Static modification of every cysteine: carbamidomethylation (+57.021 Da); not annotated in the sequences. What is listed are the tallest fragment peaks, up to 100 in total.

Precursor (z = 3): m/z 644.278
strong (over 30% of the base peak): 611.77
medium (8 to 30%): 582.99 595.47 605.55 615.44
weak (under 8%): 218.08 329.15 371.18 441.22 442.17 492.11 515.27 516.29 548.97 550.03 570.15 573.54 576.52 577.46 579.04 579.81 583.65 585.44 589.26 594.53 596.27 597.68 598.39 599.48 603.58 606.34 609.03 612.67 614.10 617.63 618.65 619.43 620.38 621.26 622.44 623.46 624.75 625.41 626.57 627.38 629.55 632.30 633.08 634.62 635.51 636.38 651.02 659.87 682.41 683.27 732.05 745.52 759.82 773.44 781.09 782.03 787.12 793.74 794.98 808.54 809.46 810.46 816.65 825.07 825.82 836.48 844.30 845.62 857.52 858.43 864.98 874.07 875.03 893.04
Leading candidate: SPGEAKS(ph)PSEAKS(ph)PAEAK (prob. 90%); alternatively SPGEAKSPS(ph)EAKS(ph)PAEAK (prob. 5%)
The fragments leave the site open.
Modified residues: phosphorylation on S7 and phosphorylation on S13 | Formula: C74H125N21O35P2 | Calculated monoisotopic mass: 1929.8122 Da | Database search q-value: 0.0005 | Organism: Mus musculus | Observed mass: 1929.812 Da | Stretches of unproven order: P2-A5, K6-K12, P14-E16, A17-K18
Matched peaks, assuming the first: y(2) (218.08); b(5) (442.17); y(5) (515.27); y(5) 13C (516.29); b(12)-H3PO4^2 (576.52); y(16)^3 or y(17)-H3PO4^3 (582.99); prec-H3PO4^3 (611.77); y(17)^3 (615.44); b(12)^2 (625.41); y(12)-H3PO4^2 (632.30); b(13)-H3PO4^2 (659.87); b(16)-H3PO4^2 (808.54); y(16)-H3PO4^2 (825.07); b(16)^2 (857.52)

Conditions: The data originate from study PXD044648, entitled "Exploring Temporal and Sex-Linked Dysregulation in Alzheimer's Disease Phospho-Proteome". Species: Mus musculus. Sample details: material: hippocampus; time: 9 months of age; extract: TiO2-enriched phosphopeptides. Digestion of the proteins employed trypsin. The peptide ions were fragmented by CID; the mass spectrometer was LTQ Orbitrap Elite. Fragment masses are of low resolution, good to about 0.5 m/z.